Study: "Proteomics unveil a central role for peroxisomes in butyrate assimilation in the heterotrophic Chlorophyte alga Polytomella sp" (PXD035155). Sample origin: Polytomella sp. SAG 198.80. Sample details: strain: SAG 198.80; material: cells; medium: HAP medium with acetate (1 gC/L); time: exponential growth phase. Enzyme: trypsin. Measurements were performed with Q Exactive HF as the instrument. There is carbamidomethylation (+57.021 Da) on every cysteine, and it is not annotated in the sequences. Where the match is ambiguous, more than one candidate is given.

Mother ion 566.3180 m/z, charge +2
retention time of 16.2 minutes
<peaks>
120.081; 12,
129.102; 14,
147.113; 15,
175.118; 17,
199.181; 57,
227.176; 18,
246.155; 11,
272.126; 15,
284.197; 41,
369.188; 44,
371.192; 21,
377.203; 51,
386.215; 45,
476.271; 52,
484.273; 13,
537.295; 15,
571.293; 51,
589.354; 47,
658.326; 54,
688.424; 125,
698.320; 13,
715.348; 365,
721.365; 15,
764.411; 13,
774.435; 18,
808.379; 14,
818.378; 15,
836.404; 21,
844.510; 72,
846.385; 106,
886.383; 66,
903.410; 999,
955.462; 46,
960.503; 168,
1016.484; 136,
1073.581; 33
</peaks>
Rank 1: ATDGVVIVTEK
Est. probability: 0.90
Also possible: nothing close
Chemical formula: C49H86N12O18; Calculated monoisotopic mass: 1130.6183 Da; Precursor mass error: +2.8 ppm; Share of listed intensity explained: 13%; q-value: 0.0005; Source protein: Proteasome subunit alpha type (PPAR00522_LOCUS8797, A0A7S0UYQ3); Protein positions: 40-50; Order taken from the database: A1-D3, G4-V5, T9-E10
Peak annotations: 147.11 y1 +K; 377.20 y3 +TE; 476.27 y4 +V; 589.35 y5 +I; 688.42 y6 +V; 844.51 y8 +GV; 129.10 y1-H2O